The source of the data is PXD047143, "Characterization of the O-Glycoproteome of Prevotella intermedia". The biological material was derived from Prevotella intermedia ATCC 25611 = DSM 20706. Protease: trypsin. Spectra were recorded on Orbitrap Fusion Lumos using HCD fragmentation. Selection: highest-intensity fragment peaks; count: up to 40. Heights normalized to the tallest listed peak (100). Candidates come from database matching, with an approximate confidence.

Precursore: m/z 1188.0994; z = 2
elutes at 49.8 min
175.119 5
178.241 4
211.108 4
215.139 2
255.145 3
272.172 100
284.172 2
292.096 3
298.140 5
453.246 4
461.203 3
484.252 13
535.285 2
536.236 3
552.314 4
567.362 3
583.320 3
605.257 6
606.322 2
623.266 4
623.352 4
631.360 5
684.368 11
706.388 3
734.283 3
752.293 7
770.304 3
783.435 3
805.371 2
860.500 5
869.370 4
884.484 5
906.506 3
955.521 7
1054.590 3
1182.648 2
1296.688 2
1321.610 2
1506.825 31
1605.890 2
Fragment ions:
175.119	y1 +R
272.172	y2 +P
484.252	y4 +PD
583.320	y5 +V
684.368	y6 +T
783.435	y7 +V
884.484	y8 +T
955.521	y9 +A
1054.590	y10 +V
1182.648	y11 +Q
1296.688	y12 +N
1506.825	y14 +PL
1605.890	y15 +V
536.236	b5
623.266	b6 +S
770.304	b7 +M(ox)
869.370	b8 +V
1321.610	b12
255.145	y2-NH3
211.108	b2-H2O
298.140	b3-H2O
461.203	b4-H2O
605.257	b6-H2O
752.293	b7-H2O
805.371	b8-CH4SO
292.096	int GSM(ox)
453.246	int PLNQ
552.314	int PLNQV
623.352	int PLNQVA
Rank 1: (ac)-VSSYGSM(ox)VPLNQVATVTVPDPR
Confidence in the match: high, 90%
Bond coverage: 15 of 21 | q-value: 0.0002 | Protein match: Ribosome-recycling factor (frr, A0A0H5B560) | Species: Prevotella intermedia